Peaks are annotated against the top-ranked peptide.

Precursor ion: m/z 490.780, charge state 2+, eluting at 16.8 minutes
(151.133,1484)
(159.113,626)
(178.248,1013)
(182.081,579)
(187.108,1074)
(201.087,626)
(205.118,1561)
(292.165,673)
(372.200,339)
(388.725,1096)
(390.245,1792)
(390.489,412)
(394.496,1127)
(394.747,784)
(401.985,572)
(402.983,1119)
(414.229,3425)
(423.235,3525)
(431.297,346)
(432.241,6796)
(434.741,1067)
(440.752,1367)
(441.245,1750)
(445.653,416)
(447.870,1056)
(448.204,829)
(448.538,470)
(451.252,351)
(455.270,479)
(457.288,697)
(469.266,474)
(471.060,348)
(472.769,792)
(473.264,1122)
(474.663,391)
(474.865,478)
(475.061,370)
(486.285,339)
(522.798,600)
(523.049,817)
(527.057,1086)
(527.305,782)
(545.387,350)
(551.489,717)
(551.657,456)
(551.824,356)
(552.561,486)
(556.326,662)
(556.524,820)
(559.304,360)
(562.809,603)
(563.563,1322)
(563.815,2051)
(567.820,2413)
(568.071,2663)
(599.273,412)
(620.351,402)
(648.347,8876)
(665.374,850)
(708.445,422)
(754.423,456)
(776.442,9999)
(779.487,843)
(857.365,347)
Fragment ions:
ion	m/z
y_2-H2O	187.108
y_2	205.118
internal YK	292.165
b_4	372.200
b_7 2+	388.725
b_8-H2O 2+	423.235
b_8 2+	432.241
a_6	620.351
b_6	648.347
b_7	776.442
Top candidate: GRASLYKSV
P(correct): 50%
Competing matches: GRASIYKSV - 50%
Precursor neutral mass: 979.545 Da

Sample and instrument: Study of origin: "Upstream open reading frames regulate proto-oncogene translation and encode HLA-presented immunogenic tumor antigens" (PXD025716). Sample species: Homo sapiens. Sample conditions: material: CD34-enriched hematopoietic progenitor cells from mobilized blood; clinical group: benign (no hematological malignancy); extract: HLA class I peptides (W6/32 immunoaffinity); method: nano-LC-MS/MS, Orbitrap Fusion Lumos, CID, positive. The workflow contained no protease digestion step. Tandem mass spectra were obtained by CID.